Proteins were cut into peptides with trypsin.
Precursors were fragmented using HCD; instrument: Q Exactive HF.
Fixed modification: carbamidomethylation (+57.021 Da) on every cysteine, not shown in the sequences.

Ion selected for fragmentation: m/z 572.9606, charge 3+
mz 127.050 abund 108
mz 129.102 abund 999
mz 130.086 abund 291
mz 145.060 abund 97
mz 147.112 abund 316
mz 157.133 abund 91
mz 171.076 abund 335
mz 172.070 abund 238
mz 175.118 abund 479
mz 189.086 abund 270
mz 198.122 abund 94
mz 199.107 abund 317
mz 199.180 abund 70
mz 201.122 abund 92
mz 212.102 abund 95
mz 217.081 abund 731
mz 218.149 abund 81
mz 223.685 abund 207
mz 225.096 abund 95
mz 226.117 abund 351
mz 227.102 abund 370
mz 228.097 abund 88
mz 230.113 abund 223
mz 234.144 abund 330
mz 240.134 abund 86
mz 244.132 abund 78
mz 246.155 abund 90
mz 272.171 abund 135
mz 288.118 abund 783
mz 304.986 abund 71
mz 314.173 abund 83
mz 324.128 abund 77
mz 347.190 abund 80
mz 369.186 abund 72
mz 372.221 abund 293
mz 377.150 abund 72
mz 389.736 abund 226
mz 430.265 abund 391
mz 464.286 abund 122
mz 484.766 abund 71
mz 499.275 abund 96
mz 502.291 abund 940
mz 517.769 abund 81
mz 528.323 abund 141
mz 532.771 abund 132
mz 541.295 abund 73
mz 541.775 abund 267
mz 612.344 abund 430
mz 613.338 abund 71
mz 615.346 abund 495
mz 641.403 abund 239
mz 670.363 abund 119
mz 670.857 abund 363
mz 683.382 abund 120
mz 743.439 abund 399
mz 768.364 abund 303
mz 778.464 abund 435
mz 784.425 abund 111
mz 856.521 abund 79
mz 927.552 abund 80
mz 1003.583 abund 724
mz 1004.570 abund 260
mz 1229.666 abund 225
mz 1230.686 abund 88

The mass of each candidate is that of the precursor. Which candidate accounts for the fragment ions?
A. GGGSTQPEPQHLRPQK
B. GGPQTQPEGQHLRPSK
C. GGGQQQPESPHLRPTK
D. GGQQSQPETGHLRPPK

The answer is A, GGGSTQPEPQHLRPQK. Matching b and y ions: 11 for A, 3 for B, 2 for C and 1 for D.

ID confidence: high, 99%
Peak assignments: {"129.102": "y1-H2O", "502.291": "y8^2", "1003.583": "y8", "615.346": "y10^2", "778.464": "y6", "670.857": "y11-NH3^2", "147.112": "y1", "372.221": "y3", "130.086": "y1-NH3", "641.403": "y5", "172.070": "b3", "389.736": "y6^2", "1229.666": "y10", "528.323": "y4", "670.363": "y11-H2O^2"}
Likely interfering peptide: TDALGKQPVSK, charge 2, m/z 572.32; its peaks: b2 217.081, y2 234.144, b3 288.118, y4 430.265, y7 743.439, y8 856.521, y9 927.552